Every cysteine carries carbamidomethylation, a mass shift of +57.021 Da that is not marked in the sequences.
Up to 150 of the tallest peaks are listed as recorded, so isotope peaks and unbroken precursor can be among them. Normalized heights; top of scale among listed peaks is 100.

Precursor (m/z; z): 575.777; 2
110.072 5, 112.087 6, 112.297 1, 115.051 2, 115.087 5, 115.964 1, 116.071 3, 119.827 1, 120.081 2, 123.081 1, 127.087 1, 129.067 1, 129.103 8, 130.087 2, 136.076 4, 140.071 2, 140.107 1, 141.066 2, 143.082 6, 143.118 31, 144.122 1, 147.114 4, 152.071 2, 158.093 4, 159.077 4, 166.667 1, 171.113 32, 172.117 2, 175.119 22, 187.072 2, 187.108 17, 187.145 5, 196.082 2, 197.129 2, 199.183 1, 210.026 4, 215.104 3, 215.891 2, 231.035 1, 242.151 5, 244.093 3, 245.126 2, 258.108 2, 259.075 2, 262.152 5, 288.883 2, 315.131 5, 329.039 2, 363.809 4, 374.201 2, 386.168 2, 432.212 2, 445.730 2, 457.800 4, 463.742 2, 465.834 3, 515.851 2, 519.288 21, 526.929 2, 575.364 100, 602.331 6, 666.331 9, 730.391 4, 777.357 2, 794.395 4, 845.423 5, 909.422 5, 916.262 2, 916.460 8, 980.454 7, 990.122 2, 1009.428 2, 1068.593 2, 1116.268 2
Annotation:
175.119: y1
262.152: y2
519.288: y5
666.331: y6
794.395: y7
909.422: y8
980.454: y9
171.113: b2
242.151: b3
158.093: y1-NH3
245.126: y2-NH3
602.331: y6-CH4SO
730.391: y7-CH4SO
777.357: y7-NH3
143.118: a2
115.087: internal-AA-CO
143.082: internal-AA
159.077: internal-AD-CO
187.072: internal-AD
244.093: internal-DQ
258.108: internal-AAD
315.131: internal-ADQ
386.168: internal-AADQ
112.087: Imm-R-NH3
144.122: a2 13C
172.117: b2 13C
Best candidate: VAADQM[+15.9949]GSLSR - 0.90
Mods: oxidation on M6 | Chemical formula: C45H79N15O18S | Monoisotopic mass: 1149.5448 Da | Intensity explained: 46% | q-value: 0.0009 | Precursor neutral mass: 1149.539 Da | Residues whose order the peaks leave open: V1-A2, G7-L9

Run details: Organism of origin: Synechococcus elongatus PCC 7942 = FACHB-805. Experimental condition: strain: PCC 7942; material: cells; genotype: sucrose export strain (CscB-SPS); extract: streptavidin-enriched biotinylated proteins; comparison: ManS-APEX2 bait versus parent strain without fusion. Protease used: trypsin. Tandem mass spectra were obtained on Q Exactive. Multiply charged fragments may be listed at their singly charged m/z, since the data were charge-deconvoluted.